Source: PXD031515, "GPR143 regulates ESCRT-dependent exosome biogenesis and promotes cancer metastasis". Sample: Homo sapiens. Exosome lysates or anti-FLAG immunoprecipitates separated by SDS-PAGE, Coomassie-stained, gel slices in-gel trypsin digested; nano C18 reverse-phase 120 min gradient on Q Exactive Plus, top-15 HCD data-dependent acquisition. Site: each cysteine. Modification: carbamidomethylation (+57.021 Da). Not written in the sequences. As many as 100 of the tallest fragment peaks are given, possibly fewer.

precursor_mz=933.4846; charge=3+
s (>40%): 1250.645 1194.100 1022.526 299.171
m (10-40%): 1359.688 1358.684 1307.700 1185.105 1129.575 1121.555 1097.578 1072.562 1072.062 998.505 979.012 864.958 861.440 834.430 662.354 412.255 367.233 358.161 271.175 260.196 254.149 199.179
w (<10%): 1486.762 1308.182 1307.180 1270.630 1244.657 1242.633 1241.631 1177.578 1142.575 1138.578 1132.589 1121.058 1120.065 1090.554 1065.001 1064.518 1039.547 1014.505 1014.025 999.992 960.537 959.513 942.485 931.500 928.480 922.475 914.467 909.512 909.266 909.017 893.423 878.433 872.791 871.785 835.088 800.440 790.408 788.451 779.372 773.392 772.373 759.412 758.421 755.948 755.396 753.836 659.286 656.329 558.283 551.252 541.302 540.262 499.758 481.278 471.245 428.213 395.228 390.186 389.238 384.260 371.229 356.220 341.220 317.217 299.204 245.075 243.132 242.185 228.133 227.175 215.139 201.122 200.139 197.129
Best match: ANILEDVSLDELKNFVHAQCLELK - 0.99
Modified residues: only the fixed ones | Formula: C123H200N32O40S | Theoretical neutral mass: 2797.4320 Da | Precursor mass error: -0.0 ppm | Bonds covered: 20 of 23 | From protein: Midasin (MDN1, Q9NU22) | Neutral mass: 2797.432 Da
Annotated peaks: 199.18 is internal IL-CO; 200.14 is internal NI-CO; 201.12 is internal SL; 215.14 is internal LE-CO; 227.18 is internal IL; 228.13 is internal NI; 242.19 is y2-H2O+; 243.13 is internal LE; 245.08 is internal ED; 260.20 is y2+; 271.18 is a3+; 299.17 is b3+; 341.22 is internal NIL; 356.22 is internal ILE; 358.16 is internal LED; 371.23 is y3-H2O+; 384.26 is a4+; 389.24 is y3+; 395.23 is b4-NH3+; 412.26 is b4+; 471.25 is internal ILED; 499.76 is y8++; 541.30 is b5+; 656.33 is b6+; 662.35 is y5+; 755.40 is b7+; 773.39 is y6-NH3+; 790.41 is y6+; 800.44 is y13++; 861.44 is y7+; 864.96 is y14++; 871.79 is y22+++; 922.48 is y15++; 979.01 is y16++; 998.51 is y8+; 1014.03 is y17-NH3++; 1022.53 is y17++; 1072.06 is y18++; 1072.56 is y18++ M+1; 1097.58 is y9+; 1121.06 is y19-NH3++; 1121.56 is y19-NH3++ M+1; 1129.58 is y19++; 1185.11 is y20-H2O++; 1194.10 is y20++; 1241.63 is y21-H2O++; 1244.66 is y10+; 1250.65 is y21++; 1307.18 is y22++; 1307.70 is y22++ M+1; 1308.18 is y22++ M+2; 1358.68 is y11+; 1359.69 is y11+ M+1; 1486.76 is y12+